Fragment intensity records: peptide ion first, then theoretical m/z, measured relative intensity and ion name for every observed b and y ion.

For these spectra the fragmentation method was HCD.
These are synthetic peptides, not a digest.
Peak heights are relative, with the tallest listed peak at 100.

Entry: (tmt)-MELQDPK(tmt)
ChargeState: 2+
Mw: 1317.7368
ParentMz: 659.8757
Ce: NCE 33
peak_list:
- {mz: 361.2107, intensity: 6, ann: "b1"}
- {mz: 376.2757, intensity: 6, ann: "y1"}
- {mz: 473.3285, intensity: 100, ann: "y2"}
- {mz: 490.2533, intensity: 11, ann: "b2"}
- {mz: 588.3555, intensity: 4, ann: "y3"}
- {mz: 603.3373, intensity: 7, ann: "b3"}
- {mz: 716.4140, intensity: 3, ann: "y4"}
- {mz: 731.3959, intensity: 7, ann: "b4"}
- {mz: 829.4981, intensity: 4, ann: "y5"}
- {mz: 846.4229, intensity: 77, ann: "b5"}
- {mz: 958.5406, intensity: 4, ann: "y6"}

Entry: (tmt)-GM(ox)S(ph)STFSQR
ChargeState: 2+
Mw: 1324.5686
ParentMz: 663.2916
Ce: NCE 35
peak_list:
- {mz: 175.1190, intensity: 100, ann: "y1"}
- {mz: 287.1917, intensity: 26, ann: "b1"}
- {mz: 303.1775, intensity: 26, ann: "y2"}
- {mz: 390.2096, intensity: 39, ann: "y3"}
- {mz: 434.2271, intensity: 12, ann: "b2"}
- {mz: 537.2780, intensity: 34, ann: "y4"}
- {mz: 638.3256, intensity: 21, ann: "y5"}
- {mz: 725.3577, intensity: 81, ann: "y6"}
- {mz: 789.3051, intensity: 5, ann: "b5"}
- {mz: 892.3560, intensity: 10, ann: "y7"}

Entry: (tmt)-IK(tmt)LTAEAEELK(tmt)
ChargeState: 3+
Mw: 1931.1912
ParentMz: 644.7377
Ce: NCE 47
peak_list:
- {mz: 343.2543, intensity: 39, ann: "b1"}
- {mz: 350.7597, intensity: 33, ann: "b2++"}
- {mz: 376.2757, intensity: 100, ann: "y1"}
- {mz: 407.3018, intensity: 23, ann: "b3++"}
- {mz: 457.8256, intensity: 39, ann: "b4++"}
- {mz: 474.2660, intensity: 2, ann: "y6++"}
- {mz: 489.3598, intensity: 34, ann: "y2"}
- {mz: 493.3441, intensity: 18, ann: "b5++"}
- {mz: 557.8654, intensity: 44, ann: "b6++"}
- {mz: 593.3840, intensity: 14, ann: "b7++"}
- {mz: 618.4024, intensity: 13, ann: "y3"}
- {mz: 657.9053, intensity: 11, ann: "b8++"}
- {mz: 700.5121, intensity: 12, ann: "b2"}
- {mz: 722.4266, intensity: 2, ann: "b9++"}
- {mz: 747.4450, intensity: 8, ann: "y4"}
- {mz: 813.5963, intensity: 5, ann: "b3"}
- {mz: 818.4821, intensity: 8, ann: "y5"}
- {mz: 914.6439, intensity: 3, ann: "b4"}
- {mz: 947.5247, intensity: 4, ann: "y6"}
- {mz: 985.6810, intensity: 2, ann: "b5"}
- {mz: 1018.5618, intensity: 3, ann: "y7"}
- {mz: 1114.7236, intensity: 4, ann: "b6"}
- {mz: 1119.6095, intensity: 3, ann: "y8"}

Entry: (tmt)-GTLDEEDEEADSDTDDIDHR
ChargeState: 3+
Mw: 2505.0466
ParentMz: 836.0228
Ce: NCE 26
peak_list:
- {mz: 175.1190, intensity: 25, ann: "y1"}
- {mz: 270.6481, intensity: 4, ann: "y4++"}
- {mz: 287.1917, intensity: 3, ann: "b1"}
- {mz: 312.1779, intensity: 92, ann: "y2"}
- {mz: 328.1616, intensity: 13, ann: "y5++"}
- {mz: 385.6750, intensity: 6, ann: "y6++"}
- {mz: 388.2393, intensity: 7, ann: "b2"}
- {mz: 427.2048, intensity: 30, ann: "y3"}
- {mz: 436.1989, intensity: 30, ann: "y7++"}
- {mz: 493.7123, intensity: 11, ann: "y8++"}
- {mz: 501.3234, intensity: 33, ann: "b3"}
- {mz: 537.2283, intensity: 52, ann: "y9++"}
- {mz: 540.2889, intensity: 25, ann: "y4"}
- {mz: 594.7418, intensity: 25, ann: "y10++"}
- {mz: 616.3503, intensity: 54, ann: "b4"}
- {mz: 630.2604, intensity: 35, ann: "y11++"}
- {mz: 655.3158, intensity: 24, ann: "y5"}
- {mz: 694.7817, intensity: 20, ann: "y12++"}
- {mz: 745.3929, intensity: 66, ann: "b5"}
- {mz: 759.3030, intensity: 15, ann: "y13++"}
- {mz: 770.3428, intensity: 30, ann: "y6"}
- {mz: 816.8164, intensity: 10, ann: "y14++"}
- {mz: 871.3904, intensity: 38, ann: "y7"}
- {mz: 874.4355, intensity: 81, ann: "b6"}
- {mz: 881.3377, intensity: 4, ann: "y15++"}
- {mz: 945.8590, intensity: 7, ann: "y16++"}
- {mz: 986.4174, intensity: 42, ann: "y8"}
- {mz: 989.4625, intensity: 100, ann: "b7"}
- {mz: 1073.4495, intensity: 63, ann: "y9"}
- {mz: 1118.5051, intensity: 84, ann: "b8"}
- {mz: 1166.4747, intensity: 7, ann: "b19++"}
- {mz: 1188.4763, intensity: 85, ann: "y10"}
- {mz: 1247.5477, intensity: 48, ann: "b9"}
- {mz: 1259.5134, intensity: 53, ann: "y11"}
- {mz: 1318.5848, intensity: 20, ann: "b10"}
- {mz: 1388.5560, intensity: 13, ann: "y12"}
- {mz: 1433.6117, intensity: 27, ann: "b11"}
- {mz: 1520.6438, intensity: 5, ann: "b12"}
- {mz: 1635.6707, intensity: 6, ann: "b13"}

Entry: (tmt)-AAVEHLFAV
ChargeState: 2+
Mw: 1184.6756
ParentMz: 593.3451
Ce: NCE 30
peak_list:
- {mz: 189.1234, intensity: 2, ann: "y2"}
- {mz: 336.1918, intensity: 2, ann: "y3"}
- {mz: 369.2108, intensity: 100, ann: "b5++"}
- {mz: 372.2444, intensity: 1, ann: "b2"}
- {mz: 425.7528, intensity: 53, ann: "b6++"}
- {mz: 471.3128, intensity: 3, ann: "b3"}
- {mz: 499.2870, intensity: 29, ann: "b7++"}
- {mz: 534.8056, intensity: 20, ann: "b8++"}
- {mz: 600.3555, intensity: 23, ann: "b4"}
- {mz: 737.4144, intensity: 12, ann: "b5"}
- {mz: 850.4984, intensity: 4, ann: "b6"}